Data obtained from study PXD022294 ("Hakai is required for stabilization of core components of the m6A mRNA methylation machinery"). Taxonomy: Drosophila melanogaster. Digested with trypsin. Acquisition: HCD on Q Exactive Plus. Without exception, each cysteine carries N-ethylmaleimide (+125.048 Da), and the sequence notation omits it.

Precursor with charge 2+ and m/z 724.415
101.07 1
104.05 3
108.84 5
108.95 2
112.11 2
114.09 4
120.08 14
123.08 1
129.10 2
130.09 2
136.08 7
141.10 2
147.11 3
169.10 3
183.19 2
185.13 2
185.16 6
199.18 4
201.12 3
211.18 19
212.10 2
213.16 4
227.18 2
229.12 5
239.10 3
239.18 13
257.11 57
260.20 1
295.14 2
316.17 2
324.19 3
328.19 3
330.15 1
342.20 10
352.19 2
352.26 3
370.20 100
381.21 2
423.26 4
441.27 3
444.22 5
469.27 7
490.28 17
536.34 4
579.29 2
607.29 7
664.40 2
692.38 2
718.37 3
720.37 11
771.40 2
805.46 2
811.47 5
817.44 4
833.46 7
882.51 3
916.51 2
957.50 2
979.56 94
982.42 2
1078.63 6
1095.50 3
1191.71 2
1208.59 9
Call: [Acetyl]-VDLVPAFQYLLK
P(correct): 85%
Also possible: another sequence or form [15%]
PTMs: acetylation on the N-terminus
Elemental formula: C71H110N14O18
Matched intensity: 79%
Protein: Serine/threonine-protein phosphatase PP2A 65 kDa regulatory subunit (Pp2A-29B, P36179)
Species: Drosophila melanogaster
Stretches of unproven order: V1-D2, Y9-L10
Fragment assignments: 101.07 (imm(Q)); 114.09 (a1); 120.08 (imm(F)); 129.10 (y1-18); 130.09 (y1-17); 136.08 (imm(Y)); 141.10 (int PA-28); 147.11 (y1); 169.10 (int PA); 185.16 (int LV-28); 199.18 (int LL-28); 213.16 (int LV); 227.18 (int LL); 229.12 (a2); 239.10 (b2-18); 257.11 (b2); 260.20 (y2); 316.17 (int PAF); 328.19 (int DLV); 342.20 (a3); 352.19 (b3-18); 370.20 (b3); 441.27 (a4); 444.22 (int PAFQ); 469.27 (b4); 490.28 (y8^2); 536.34 (y4); 607.29 (int PAFQY); 664.40 (y5); 720.37 (int PAFQYL); 811.47 (y6); 882.51 (y7); 979.56 (y8); 1078.63 (y9); 1191.71 (y10)